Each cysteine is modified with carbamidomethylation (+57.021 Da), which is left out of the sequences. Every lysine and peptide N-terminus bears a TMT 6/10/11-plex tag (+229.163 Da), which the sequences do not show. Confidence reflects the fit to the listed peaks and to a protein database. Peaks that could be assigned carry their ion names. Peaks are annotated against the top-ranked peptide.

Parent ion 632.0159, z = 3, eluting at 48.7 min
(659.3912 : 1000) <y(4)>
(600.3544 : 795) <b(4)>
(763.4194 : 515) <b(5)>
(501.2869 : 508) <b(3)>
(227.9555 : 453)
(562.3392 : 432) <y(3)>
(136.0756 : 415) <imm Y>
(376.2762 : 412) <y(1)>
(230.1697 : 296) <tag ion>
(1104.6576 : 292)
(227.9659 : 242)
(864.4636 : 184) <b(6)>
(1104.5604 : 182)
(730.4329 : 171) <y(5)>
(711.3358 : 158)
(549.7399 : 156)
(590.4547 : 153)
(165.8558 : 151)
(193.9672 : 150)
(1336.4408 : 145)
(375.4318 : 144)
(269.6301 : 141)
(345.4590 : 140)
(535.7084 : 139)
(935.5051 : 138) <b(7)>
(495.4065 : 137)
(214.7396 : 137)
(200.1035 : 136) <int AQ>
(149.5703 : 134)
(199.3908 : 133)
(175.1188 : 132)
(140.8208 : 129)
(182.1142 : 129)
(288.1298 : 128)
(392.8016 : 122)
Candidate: EAAVYTAQTAPGEK
Assignment confidence: confident, 99%
Elemental formula: C78[13C]8H138N18[15N]2O27; Calculated mass: 1893.0249 Da; Mass error: +0.5 ppm; Share of listed intensity explained: 57%; Bond coverage: 9 of 13; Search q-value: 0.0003; Neutral mass: 1893.026 Da; Stretches of unproven order: E1-A3, Q8-T9, G12-E13

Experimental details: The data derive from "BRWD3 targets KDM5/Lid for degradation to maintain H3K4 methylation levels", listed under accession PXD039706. Taxon: Drosophila melanogaster. Sample details: material: embryos; time: 18-24 h after egg laying; extract: anti-HA immunoprecipitation; mixed conditions: BRWD3-HA IP and Oregon-R control IP, 3 replicates each. Peptides were produced with trypsin as the protease. The spectra come from Orbitrap Fusion, and fragmentation was by HCD.